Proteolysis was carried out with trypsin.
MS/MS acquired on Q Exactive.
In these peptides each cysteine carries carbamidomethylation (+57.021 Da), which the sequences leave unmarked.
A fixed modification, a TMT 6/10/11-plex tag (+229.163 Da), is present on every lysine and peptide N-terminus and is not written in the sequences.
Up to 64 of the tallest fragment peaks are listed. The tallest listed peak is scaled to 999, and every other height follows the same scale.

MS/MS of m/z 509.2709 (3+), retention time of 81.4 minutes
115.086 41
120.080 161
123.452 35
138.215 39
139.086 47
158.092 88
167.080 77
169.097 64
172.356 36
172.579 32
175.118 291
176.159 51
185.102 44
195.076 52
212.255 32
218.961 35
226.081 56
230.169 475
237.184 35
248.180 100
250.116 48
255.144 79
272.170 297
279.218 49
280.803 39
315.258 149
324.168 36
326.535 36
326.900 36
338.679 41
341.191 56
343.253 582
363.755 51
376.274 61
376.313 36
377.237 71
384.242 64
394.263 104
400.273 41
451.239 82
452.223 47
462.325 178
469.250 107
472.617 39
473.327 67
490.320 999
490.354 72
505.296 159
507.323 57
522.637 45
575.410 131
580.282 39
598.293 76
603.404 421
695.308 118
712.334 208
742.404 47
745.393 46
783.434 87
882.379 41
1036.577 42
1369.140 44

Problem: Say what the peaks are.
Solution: 120.080 -> immonium F, 158.092 -> y1-NH3, 175.118 -> y1, 230.169 -> cleaved tag, 255.144 -> y2-NH3, 272.170 -> y2, 315.258 -> a1, 341.191 -> y3-H3PO4, 343.253 -> b1, 462.325 -> a2, 469.250 -> y4-H3PO4, 490.320 -> b2, 575.410 -> a3, 598.293 -> y5-H3PO4, 603.404 -> b3, 712.334 -> y6-H3PO4

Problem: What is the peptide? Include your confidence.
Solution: LFLINEQS(+79.97)PR - high

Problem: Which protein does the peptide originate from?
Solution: Nucleolus and neural progenitor protein (NEPRO, Q6NW34), residues 258 to 267.